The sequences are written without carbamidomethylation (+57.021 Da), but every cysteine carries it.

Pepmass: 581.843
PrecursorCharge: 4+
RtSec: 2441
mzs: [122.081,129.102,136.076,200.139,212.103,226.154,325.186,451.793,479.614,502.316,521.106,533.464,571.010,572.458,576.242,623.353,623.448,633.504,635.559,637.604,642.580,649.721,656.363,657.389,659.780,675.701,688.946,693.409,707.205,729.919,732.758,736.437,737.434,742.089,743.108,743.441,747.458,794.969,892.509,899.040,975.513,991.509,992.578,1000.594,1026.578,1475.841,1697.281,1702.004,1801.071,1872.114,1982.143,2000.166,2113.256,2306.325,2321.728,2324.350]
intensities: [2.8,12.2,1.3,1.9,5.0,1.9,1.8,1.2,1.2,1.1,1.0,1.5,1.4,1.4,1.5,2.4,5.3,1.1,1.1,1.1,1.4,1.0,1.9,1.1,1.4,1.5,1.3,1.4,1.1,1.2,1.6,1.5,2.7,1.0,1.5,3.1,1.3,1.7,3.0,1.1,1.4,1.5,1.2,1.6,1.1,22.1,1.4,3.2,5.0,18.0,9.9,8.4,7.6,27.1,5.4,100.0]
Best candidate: PNIQAVLLPKKTESHHKAKGK
Assignment confidence: 0.90
Modified residues: none
Chemical formula: C104H178N32O28
Precursor neutral mass: 2323.343 Da
Residues whose order the peaks leave open: P9-E13, S14-K21
Identified fragments: y1-H2O 129.10, b2 212.10, b3 325.19, b6 623.35, y13-NH3++ 729.92, b7 736.44, y20+++ 743.11, y20+++ isotope 743.44, y14++ 794.97, y8 892.51, y18++ 1000.59, y13 1475.84, y15 1702.00, y16 1801.07, y17 1872.11, y18-H2O 1982.14, y18 2000.17, y19 2113.26, precursor 2324.35

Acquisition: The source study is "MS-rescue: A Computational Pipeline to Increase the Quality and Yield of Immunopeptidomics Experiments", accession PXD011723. Taxonomy: Homo sapiens. Recorded for this sample: strain: Jurkat; material: cells; health: T-cell acute lymphoblastic leukemia; treatment: lysis with sodium deoxycholate; dose: 0.25% (w/v); extract: HLA class I immunoprecipitation (W6/32); fraction: pooled odd fractions. Undigested sample; no protease applied. The peptides were measured on Orbitrap Fusion Lumos.